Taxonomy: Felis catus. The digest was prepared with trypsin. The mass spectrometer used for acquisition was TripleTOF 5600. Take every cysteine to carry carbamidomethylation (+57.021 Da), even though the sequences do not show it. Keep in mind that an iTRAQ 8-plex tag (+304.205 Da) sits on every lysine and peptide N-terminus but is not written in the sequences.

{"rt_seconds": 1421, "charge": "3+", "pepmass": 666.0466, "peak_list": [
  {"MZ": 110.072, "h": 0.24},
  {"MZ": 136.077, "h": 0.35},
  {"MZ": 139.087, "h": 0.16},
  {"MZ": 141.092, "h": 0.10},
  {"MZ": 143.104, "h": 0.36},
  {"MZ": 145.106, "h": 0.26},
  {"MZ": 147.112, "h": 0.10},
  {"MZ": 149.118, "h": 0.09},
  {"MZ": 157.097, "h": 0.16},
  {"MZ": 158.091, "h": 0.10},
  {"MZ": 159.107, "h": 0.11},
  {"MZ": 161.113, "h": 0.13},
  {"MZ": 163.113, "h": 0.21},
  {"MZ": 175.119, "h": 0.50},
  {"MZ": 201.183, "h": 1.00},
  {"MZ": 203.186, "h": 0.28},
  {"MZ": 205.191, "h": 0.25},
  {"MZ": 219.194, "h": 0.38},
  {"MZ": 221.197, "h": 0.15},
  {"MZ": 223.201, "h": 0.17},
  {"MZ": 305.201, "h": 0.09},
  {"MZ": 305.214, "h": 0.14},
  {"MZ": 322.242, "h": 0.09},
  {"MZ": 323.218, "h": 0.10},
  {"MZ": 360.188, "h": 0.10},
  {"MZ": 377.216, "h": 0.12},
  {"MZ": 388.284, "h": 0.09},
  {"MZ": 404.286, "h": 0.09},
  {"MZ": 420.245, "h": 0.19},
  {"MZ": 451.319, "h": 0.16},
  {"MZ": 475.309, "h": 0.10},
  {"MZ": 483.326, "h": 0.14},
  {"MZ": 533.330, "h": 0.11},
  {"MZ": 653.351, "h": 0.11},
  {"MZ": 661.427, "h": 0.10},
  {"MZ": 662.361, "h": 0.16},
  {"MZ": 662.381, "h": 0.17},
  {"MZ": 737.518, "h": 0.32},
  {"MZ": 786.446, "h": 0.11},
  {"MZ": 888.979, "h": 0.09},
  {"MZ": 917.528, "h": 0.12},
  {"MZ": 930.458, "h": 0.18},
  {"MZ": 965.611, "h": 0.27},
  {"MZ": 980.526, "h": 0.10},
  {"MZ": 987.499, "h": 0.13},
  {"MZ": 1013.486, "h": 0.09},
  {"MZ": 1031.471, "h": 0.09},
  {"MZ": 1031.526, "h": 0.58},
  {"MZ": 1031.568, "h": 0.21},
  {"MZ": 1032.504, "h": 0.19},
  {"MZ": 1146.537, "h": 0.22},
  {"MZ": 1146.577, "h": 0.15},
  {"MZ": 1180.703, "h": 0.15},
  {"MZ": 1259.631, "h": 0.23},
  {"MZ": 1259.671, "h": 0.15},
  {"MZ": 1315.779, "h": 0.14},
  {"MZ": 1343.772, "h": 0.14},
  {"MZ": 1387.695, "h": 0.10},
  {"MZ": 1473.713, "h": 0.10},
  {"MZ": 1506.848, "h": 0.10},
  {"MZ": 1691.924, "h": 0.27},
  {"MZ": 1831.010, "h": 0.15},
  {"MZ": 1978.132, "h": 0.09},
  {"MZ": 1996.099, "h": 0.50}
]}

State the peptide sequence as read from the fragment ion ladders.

Precursor (3+) at m/z 666.0466: neutral mass 1995.118 Da.

y series, read from the C-terminus, starting from water plus a proton (19.018):
y1 175.119: +156.101 = R
y3 377.216: +202.097 = perhaps A + M, or T + T (order unknown)
y5 653.351: +276.135 = perhaps L/I + Y (order unknown)
y? 930.458: +277.107 = perhaps N + Y (order unknown)
y? 1146.537: +216.079 = perhaps D + T, or E + S (order unknown)
y? 1259.631: +113.094 = L/I
End of the y ladder to MH+: 736.49 = K(+304.21) with the terminal +304.21

b ions: N-terminus first, starting mass one proton (1.007):
b1 737.518: +736.511 = K(+304.21) with the terminal +304.21
b3 965.611: +228.093 = perhaps D + L/I, or E + V, or M + P, or N + N (order unknown)
b? 1180.703: +215.092 = perhaps N + T, or Q + S (order unknown)
b? 1343.772: +163.069 = Y
b? 1506.848: +163.076 = Y

Across the two ladders, b 965.611 to the complement of y 1146.537: 115.02 = D
Across the two ladders, b 965.611 to the complement of y 930.458: 101.06 = T
Across the two ladders, b 1180.703 to the complement of y 930.458: 114.03 = a gap consistent with N, or G + G
Across the two ladders, b 1506.848 to the complement of y 377.216: 113.07 = L/I

Combined: KLDT(114.03 Da)YYL(202.097 Da)R. These steps give only the mass of each gap. Leu and Ile weigh the same, so both are written L.

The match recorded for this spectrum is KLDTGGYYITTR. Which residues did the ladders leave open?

Gap 114.03 -> GG (114.043)
Gap 202.097 -> TT (202.095)
Total: 1995.125 Da calculated, 1995.118 Da from the precursor.

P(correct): 99%
Annotated peaks: 136.077 [immonium Y] | 158.091 [y1-NH3+] | 175.119 [y1+] | 305.214 [cleaved tag] | 360.188 [y3-NH3+] | 377.216 [y3+] | 653.351 [y5+] | 737.518 [b1+] | 930.458 [y8+] | 965.611 [b3+] | 1013.486 [y9-H2O+] | 1031.526 [y9+] | 1146.537 [y10+] | 1180.703 [b6+] | 1259.631 [y11+] | 1315.779 [a7+] | 1343.772 [b7+] | 1506.848 [b8+]